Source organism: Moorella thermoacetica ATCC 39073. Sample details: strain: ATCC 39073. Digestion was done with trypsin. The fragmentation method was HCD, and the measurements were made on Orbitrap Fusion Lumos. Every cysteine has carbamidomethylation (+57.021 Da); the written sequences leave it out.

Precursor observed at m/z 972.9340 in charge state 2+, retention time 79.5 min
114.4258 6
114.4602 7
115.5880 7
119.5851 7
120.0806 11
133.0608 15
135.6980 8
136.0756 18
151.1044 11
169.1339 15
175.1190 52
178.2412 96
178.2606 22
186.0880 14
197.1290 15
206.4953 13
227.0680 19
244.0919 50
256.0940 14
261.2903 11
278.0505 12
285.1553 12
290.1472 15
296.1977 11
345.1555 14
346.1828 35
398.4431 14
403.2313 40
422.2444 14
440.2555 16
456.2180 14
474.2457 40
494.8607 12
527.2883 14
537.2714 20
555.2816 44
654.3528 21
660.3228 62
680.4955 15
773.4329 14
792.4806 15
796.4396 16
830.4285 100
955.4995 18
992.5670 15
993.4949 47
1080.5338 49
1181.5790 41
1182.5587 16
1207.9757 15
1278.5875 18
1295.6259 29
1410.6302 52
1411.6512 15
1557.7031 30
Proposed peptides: {"DQGSFDNTSYGLWQGNR": "probable, 90%"}
Chemical formula: C83H117N25O30
Calculated monoisotopic mass: 1943.8398 Da
Mass error: +7.0 ppm
Bonds covered: 12 of 16
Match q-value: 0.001
Observed mass: 1943.853 Da
Explained peaks:
mz,ion
120.0806,imm(F)
136.0756,imm(Y)
175.1190,y1
186.0880,internal-QG
227.0680,b2-NH3
244.0919,b2
346.1828,y3
474.2457,y4
660.3228,y5
830.4285,y7
993.4949,y8
1080.5338,y9
1181.5790,y10
1278.5875,y11-NH3
1295.6259,y11
1410.6302,y12
1557.7031,y13